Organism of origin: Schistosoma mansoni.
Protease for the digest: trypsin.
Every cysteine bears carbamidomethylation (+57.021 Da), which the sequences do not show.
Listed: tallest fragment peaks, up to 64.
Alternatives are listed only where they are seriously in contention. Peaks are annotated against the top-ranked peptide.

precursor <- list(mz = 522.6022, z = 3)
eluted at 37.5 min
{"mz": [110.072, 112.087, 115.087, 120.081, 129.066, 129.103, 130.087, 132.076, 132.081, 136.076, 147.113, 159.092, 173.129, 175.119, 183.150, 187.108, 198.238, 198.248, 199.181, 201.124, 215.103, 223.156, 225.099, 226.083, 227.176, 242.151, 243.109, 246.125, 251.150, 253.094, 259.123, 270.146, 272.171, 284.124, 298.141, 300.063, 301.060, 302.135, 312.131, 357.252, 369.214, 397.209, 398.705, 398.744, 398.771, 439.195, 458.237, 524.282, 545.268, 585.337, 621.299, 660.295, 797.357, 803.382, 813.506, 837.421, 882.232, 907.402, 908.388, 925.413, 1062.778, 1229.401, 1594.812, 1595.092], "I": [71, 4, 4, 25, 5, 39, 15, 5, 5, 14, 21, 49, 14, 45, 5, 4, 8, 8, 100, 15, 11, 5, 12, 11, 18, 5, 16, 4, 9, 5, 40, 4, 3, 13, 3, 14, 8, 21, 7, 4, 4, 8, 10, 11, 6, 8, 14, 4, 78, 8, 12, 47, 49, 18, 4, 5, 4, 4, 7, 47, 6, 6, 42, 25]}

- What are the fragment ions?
  175.119 is y1, 458.237 is y4, 545.268 is y5, 660.295 is y6, 797.357 is y7, 925.413 is y8, 227.176 is b2, 907.402 is y8-H2O, 908.388 is y8-NH3, 199.181 is a2, 173.129 is int SI-CO, 187.108 is int VD-CO, 201.124 is int SI, 215.103 is int VD, 242.151 is int IQ, 253.094 is int HD, 284.124 is int PAD, 302.135 is int VDS, 110.072 is imm(H), 112.087 is imm(R-NH3)

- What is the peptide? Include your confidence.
  LIVDSIQHDSPADR (99%)
Probable second peptide in the scan: HSVDLSWTPPKHDGGNPIK, 4+, precursor 522.02. Ions: 147.113 is y1, 225.099 is b2, 357.252 is y3, 439.195 is b4, 585.337 is y6, 837.421 is y8